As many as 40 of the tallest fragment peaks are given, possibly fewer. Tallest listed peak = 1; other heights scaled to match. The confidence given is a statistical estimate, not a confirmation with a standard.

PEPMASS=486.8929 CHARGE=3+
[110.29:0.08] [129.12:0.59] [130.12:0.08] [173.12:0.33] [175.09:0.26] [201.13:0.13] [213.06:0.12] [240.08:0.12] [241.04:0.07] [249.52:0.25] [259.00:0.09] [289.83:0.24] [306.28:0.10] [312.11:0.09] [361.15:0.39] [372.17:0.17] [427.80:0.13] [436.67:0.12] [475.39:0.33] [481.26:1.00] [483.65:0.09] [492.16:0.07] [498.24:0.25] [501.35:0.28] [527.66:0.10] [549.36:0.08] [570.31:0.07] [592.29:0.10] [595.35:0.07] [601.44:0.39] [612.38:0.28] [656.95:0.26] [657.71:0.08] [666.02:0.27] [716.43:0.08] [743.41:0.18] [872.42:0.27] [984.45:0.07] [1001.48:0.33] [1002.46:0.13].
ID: KESIEEMNHADR (prob. 99%)
Modified residues: none
Intensity explained: 58%
Protein match: Bacterioferritin (bfr, A0A1S1P7U4)
Location: 46-57
Taxon: Methylorubrum extorquens
Precursor neutral mass: 1457.657 Da
Residues the ladder does not order: A10-D11
Annotated peaks: 110.29 immonium H, 173.12 b3++, 175.09 y1, 240.08 b2-H2O, 361.15 y3, 372.17 y6++, 427.80 y7-H2O++, 436.67 y7++, 492.16 y8-H2O++, 498.24 y4, 501.35 y8++, 570.31 b5-NH3, 592.29 y10-H2O++, 595.35 y5-NH3, 601.44 y10++, 612.38 y5, 656.95 y11-H2O++, 666.02 y11++, 716.43 b6, 743.41 y6, 872.42 y7, 984.45 y8-NH3, 1001.48 y8, 1002.46 y8 iso1

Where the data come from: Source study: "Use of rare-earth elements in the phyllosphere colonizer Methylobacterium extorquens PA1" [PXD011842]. The sample is from Methylorubrum extorquens PA1. Experimental condition: strain: PA1; material: bacterial cells; setting: in planta (Arabidopsis thaliana phyllosphere). Enzymatic digestion was performed using trypsin. Tandem mass spectra were obtained on Orbitrap Fusion by means of HCD fragmentation. The fragment scans are low resolution (about ±0.5 m/z).